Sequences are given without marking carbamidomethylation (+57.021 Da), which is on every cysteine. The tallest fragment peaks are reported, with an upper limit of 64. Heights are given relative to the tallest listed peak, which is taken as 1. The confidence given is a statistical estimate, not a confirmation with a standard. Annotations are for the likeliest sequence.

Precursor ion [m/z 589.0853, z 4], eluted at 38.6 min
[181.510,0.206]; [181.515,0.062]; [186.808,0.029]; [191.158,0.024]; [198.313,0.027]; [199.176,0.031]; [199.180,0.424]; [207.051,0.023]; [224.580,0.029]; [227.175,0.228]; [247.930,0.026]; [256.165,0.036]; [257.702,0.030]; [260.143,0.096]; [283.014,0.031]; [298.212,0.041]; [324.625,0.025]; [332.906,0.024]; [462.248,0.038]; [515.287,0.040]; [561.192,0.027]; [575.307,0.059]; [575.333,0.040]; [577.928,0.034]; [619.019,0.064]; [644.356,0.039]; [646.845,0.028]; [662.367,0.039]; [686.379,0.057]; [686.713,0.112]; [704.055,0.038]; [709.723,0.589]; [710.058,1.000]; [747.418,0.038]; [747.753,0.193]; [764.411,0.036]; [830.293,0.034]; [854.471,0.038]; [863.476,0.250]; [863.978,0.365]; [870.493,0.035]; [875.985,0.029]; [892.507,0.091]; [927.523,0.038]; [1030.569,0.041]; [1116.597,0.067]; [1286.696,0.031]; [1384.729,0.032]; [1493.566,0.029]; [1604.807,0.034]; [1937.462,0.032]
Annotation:
710.058,y21(3+) 13C
709.723,y21(3+)
199.180,a2
863.978,y17(2+) 13C
863.476,y17(2+)
227.175,b2
892.507,y8
1116.597,y10
298.212,b3
515.287,y9(2+)
575.333,y5
662.367,y19(3+)
927.523,y18(2+)
747.418,y22(3+)
462.248,y4
854.471,y17-H2O(2+)
256.165,internal-LAA
1286.696,y12
Peptide call: ILAAMKPGATLGLSHGFLLGVMR - very strong
PTMs: none
Molecular formula: C107H181N29O26S2
Explained intensity: 68%
Bonds covered: 12 of 22
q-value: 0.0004
Source protein: Acetohydroxy-acid reductoisomerase (CHLRE_10g434750v5, A8IAT4)
Observed mass: 2352.312 Da
Order taken from the database: P7-L11, G12-L13, G16-L18, G20-R23

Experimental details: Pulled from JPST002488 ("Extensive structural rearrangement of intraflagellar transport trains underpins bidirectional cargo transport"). Sample organism: Chlamydomonas reinhardtii. Conditions of this sample: strain: CC-4422 (dhc1b-3, mt+); genotype: dhc1b-3 temperature-sensitive dynein-2 heavy chain mutant; material: cilia; treatment: 34 °C for 10 hours, in situ DSSO cross-linking; medium: Tris-acetate-phosphate (TAP); extract: DSSO cross-linked peptides, size exclusion chromatography fraction; fraction: SEC A4. Cleaved with trypsin. Which instrument? Orbitrap Eclipse.